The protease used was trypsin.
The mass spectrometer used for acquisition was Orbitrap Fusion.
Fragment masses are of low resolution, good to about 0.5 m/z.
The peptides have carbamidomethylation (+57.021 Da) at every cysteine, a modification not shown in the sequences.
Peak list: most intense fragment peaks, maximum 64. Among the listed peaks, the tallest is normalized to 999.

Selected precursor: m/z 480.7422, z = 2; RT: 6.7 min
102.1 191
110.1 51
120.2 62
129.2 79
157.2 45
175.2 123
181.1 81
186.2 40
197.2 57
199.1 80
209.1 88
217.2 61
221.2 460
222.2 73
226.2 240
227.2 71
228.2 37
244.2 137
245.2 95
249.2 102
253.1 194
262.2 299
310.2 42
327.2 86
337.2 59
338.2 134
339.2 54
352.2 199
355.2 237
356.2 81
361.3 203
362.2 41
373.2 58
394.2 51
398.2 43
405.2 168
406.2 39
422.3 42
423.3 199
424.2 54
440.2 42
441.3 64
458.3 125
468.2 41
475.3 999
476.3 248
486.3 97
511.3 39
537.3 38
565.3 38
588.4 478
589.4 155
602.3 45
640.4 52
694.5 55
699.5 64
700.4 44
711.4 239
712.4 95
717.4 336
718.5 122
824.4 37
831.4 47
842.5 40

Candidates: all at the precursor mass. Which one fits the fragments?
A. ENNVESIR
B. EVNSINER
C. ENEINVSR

C, sequence ENEINVSR. b and y ions matched in the spectrum: 5 for A, 2 for B and 11 for C.

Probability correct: 99%
Peak assignments: 102.1 is a1 | 157.2 is y1-18 | 175.2 is y1 | 226.2 is b2-18 | 244.2 is b2 | 262.2 is y2 | 355.2 is b3-18 | 361.3 is y3 | 362.2 is y3 isotope | 373.2 is b3 | 458.3 is y4-17 or a4 | 468.2 is b4-18 | 475.3 is y4 | 476.3 is y4 isotope | 486.3 is b4 | 588.4 is y5 | 589.4 is y5 isotope | 717.4 is y6 | 718.5 is y6 isotope | 831.4 is y7